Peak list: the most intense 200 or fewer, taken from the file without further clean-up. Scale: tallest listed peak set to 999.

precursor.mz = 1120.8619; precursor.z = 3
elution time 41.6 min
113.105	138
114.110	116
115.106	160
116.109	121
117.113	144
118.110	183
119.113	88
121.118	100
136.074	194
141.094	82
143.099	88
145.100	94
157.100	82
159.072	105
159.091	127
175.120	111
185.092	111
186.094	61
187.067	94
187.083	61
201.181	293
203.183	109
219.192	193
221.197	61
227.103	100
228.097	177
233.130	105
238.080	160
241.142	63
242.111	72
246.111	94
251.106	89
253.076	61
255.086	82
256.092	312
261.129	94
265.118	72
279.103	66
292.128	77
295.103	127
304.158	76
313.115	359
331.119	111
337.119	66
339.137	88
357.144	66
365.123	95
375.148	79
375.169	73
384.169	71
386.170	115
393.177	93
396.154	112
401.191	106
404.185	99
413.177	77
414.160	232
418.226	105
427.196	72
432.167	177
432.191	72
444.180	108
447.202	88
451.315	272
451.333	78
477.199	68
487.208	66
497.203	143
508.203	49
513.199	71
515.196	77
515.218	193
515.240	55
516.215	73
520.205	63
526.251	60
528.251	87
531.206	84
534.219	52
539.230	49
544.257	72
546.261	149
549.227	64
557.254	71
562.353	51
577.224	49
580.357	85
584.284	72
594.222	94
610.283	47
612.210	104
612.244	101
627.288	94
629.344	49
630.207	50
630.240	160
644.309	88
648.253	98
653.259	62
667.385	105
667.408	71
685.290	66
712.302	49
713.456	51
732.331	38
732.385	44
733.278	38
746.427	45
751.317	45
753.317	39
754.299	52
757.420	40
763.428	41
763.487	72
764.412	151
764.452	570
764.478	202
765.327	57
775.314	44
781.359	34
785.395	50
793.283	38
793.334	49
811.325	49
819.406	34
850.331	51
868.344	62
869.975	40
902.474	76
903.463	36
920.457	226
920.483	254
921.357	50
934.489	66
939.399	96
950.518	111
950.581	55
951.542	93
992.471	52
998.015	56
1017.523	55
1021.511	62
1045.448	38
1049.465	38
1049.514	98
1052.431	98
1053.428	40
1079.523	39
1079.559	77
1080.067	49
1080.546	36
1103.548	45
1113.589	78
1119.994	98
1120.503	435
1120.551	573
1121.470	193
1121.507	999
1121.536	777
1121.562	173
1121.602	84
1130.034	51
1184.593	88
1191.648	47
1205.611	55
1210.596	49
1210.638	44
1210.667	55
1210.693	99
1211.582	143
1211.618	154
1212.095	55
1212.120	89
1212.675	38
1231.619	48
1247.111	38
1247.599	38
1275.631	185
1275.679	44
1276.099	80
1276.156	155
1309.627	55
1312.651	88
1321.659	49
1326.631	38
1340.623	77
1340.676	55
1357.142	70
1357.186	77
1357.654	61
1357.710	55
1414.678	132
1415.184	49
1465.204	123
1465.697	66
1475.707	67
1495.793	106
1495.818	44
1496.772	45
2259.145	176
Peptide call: (+42.01)-GSSGTTDYGAYTYQELEREPYWPSEK(+304.21), 99%
Modifications: acetylation on the N-terminus and an iTRAQ 8-plex tag on K26
Elemental formula: C143[13C]7H214N35[15N]O52
Theoretical neutral mass: 3359.5413 Da
Explained intensity: 31%
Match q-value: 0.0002
Protein match: NAD-dependent epimerase/dehydratase domain-containing protein (Ahy_A06g027525, A0A445CNY6)
Protein's organism: Arachis hypogaea
Measured neutral mass: 3359.564 Da
Order not shown by the fragments: G1-G4, Q14-E17, R18-E19
Peak labels: reporter at 113.11, reporter at 114.11, reporter at 115.11, reporter at 116.11, reporter at 117.11, reporter at 118.11, reporter at 119.11, reporter at 121.12, immonium Y at 136.07, immonium W at 159.09, a3 at 246.11, b3-18 at 256.09, internal YGA at 292.13, b4-18 at 313.12, b4 at 331.12, internal TYQ-18 at 375.17, internal TYQ at 393.18, b5-18 at 414.16, b5 at 432.17, internal PYW at 447.20, y1 at 451.32, b6-18 at 515.22, internal PYWP at 544.26, y2-18 at 562.35, y2 at 580.36, b7-18 at 630.24, b7 at 648.25, y3 at 667.39, y4-18 at 746.43, y4 at 764.45, b8 at 811.33, b9-18 at 850.33, b9 at 868.34, b10-18 at 921.36, y5 at 950.52, y13(2+) at 998.02, y14(2+) at 1079.56, y14(2+) iso1 at 1080.07, y6 at 1113.59, y7 at 1210.64, y16(2+) at 1211.58, y17(2+) at 1247.11, y18(2+) at 1275.63, y8-18 at 1321.66, y19(2+) at 1357.14, y19(2+) iso1 at 1357.65, y20(2+) at 1414.68, y20(2+) iso1 at 1415.18, y21(2+) at 1465.20, y21(2+) iso1 at 1465.70, y9 at 1495.79, y15 at 2259.15

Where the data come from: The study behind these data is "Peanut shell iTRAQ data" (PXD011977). Organism of origin: Arachis hypogaea. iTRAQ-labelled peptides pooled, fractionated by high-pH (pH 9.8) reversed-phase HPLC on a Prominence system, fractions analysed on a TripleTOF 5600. Sample conditions: run type: fraction series; material: shell; extract: high-pH reversed-phase peptide fraction; itraq channels: mixed treatment conditions. The digestion used trypsin. Which instrument? TripleTOF 5600.